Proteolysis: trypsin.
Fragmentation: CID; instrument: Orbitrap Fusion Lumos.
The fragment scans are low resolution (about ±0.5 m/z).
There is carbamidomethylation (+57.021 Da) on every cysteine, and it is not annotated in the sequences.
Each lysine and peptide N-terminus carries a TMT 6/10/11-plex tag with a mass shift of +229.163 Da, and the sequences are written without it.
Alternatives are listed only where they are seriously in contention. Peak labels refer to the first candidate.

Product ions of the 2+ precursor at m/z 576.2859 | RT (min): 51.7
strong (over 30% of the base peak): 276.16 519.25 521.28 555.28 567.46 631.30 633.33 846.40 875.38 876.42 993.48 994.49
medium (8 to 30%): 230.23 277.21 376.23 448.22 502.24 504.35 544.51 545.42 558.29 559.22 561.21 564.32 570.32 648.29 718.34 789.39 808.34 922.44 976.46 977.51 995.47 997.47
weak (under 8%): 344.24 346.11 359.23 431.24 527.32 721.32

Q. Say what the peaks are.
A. 521.28 [y5], 721.32 [y7], 808.34 [y8], 344.24 [b1], 431.24 [b2], 502.24 [b3], 631.30 [b4], 718.34 [b5], 789.39 [b6], 846.40 [b7], 977.51 [b8], 346.11 [y3-NH3], 567.46 [p-H2O²⁺]

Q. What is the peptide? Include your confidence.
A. NSAESAGMR (99%)